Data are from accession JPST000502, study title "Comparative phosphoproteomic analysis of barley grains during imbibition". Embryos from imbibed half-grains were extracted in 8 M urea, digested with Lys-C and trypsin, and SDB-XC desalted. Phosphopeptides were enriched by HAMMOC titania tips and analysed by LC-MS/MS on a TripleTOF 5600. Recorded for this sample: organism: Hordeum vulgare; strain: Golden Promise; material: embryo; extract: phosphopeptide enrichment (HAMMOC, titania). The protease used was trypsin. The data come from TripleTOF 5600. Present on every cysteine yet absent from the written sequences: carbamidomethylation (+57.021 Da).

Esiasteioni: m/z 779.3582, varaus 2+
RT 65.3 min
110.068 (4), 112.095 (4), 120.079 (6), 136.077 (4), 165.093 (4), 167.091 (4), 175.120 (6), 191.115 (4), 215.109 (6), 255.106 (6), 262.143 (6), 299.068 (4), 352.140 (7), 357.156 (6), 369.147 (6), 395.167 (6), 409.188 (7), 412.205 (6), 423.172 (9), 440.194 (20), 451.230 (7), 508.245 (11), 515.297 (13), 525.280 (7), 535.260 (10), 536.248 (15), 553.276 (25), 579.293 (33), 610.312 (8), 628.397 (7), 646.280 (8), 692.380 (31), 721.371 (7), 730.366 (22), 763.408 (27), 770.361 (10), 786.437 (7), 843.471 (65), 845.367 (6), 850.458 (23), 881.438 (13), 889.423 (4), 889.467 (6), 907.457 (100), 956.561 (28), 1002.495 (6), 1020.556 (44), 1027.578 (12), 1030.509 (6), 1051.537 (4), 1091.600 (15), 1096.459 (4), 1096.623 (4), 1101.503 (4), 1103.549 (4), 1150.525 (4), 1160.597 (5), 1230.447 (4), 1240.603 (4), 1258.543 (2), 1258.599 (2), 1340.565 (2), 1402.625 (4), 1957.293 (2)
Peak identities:
175.120  y1
409.188  y3
579.293  y5
692.380  y6
763.408  y7
850.458  y8
907.457  y9
1020.556  y10
1091.600  y11
1258.599  y12
515.297  y5-CH4SO
843.471  y9-CH4SO
889.467  y9-H2O
956.561  y10-CH4SO
1160.597  y12-H3PO4
1240.603  y12-H2O
369.147  b5-H3PO4
440.194  b6-H3PO4
553.276  b7-H3PO4
881.438  b11-H3PO4
1051.537  b13-H3PO4
730.366  parent-H3PO4 2+
770.361  parent-H2O 2+
Suggested sequence: GGGQS[Phospho]ALGSALGLM[Oxidation]SR
How sure: 0.99
Modified residues: phosphorylation on S5 and oxidation on M14
Precursor error: +0.0 ppm
Matched intensity: 68%
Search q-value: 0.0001
Order not fixed by the main ion series: G1-Q4, G12-L13, M14-S15